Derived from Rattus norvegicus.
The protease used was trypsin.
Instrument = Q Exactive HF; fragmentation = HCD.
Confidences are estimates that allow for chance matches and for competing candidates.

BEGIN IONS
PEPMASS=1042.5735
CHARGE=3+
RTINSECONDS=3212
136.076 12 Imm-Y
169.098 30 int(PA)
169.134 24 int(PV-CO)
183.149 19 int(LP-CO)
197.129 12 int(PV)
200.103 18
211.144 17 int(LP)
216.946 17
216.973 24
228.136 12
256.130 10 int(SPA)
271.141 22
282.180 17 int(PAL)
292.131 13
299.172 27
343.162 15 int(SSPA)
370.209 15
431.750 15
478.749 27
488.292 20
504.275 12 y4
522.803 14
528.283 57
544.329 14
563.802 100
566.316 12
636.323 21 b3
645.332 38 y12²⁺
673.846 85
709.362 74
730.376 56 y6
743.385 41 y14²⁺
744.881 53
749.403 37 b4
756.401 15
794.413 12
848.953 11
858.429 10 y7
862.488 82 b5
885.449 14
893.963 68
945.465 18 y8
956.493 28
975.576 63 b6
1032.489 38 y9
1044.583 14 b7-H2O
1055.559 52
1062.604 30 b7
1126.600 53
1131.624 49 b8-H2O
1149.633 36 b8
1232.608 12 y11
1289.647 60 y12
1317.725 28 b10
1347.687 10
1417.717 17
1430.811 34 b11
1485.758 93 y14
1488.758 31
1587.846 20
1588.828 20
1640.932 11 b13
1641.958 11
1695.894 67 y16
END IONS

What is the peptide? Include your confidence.
[TMT6plex]-YQDLLISSPALPLPVGSLSSQPESLER - firm, 99%

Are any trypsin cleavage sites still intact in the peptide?
Missed cleavages: none.

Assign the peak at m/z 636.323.
The signal at m/z 636.323 corresponds to b3, namely the first 3 residues (YQD), charge 1+.